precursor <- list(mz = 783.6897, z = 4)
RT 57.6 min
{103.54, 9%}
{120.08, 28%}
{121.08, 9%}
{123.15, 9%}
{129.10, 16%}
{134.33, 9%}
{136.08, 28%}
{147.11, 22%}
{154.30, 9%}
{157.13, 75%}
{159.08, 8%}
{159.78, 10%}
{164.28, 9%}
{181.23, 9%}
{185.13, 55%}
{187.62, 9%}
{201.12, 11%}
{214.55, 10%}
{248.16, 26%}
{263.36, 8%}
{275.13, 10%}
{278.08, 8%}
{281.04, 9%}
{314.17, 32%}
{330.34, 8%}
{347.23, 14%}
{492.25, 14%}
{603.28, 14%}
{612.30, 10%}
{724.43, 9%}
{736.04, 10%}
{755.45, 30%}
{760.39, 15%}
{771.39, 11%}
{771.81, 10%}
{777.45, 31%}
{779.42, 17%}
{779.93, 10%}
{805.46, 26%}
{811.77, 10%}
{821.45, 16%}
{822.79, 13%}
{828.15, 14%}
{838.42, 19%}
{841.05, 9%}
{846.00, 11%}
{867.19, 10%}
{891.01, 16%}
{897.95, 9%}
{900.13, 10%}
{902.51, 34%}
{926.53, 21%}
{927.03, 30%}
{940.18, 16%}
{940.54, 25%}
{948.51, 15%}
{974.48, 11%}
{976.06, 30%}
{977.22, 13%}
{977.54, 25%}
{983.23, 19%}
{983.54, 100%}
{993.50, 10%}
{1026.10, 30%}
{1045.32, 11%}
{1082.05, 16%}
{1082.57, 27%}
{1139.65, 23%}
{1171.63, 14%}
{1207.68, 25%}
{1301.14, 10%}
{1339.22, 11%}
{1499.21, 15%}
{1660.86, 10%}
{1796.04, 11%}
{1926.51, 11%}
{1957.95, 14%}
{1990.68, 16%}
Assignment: ALEIYQHQVVVANILESRQSFVFIVTK, 99%
Precursor mass error: +3.8 ppm; Matched intensity: 47%; Bonds covered: 14 of 26; Taxon: Homo sapiens; Order not fixed by the main ion series: A1-L2, Y5-Q6, H7-Q8, N13-I14, L15-Q19, S20-I24
Ion assignments:
ion	m/z
a2	157.13
b2	185.13
y23 3+	902.51
b3	314.17
y13 2+	777.45
y17 2+	976.06
y16 2+ 13C	927.03
immonium Y	136.08
immonium F	120.08
b9	1082.57
y21 3+	805.46
y2	248.16
y21 2+	1207.68
y8	940.54
y1	147.11
y16 2+	926.53
b7-NH3	838.42
y25 3+	983.23
p-NH3 4+	779.42
y24 3+	940.18
y15 2+	891.01
y1-H2O	129.10
y3	347.23
b8 2+	492.25
internal VT	201.12

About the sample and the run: Sample origin: Homo sapiens. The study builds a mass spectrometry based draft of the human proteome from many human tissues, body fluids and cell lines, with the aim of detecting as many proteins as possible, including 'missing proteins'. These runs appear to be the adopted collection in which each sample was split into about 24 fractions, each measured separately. Peptides were produced with trypsin as the protease. Fragmentation | HCD.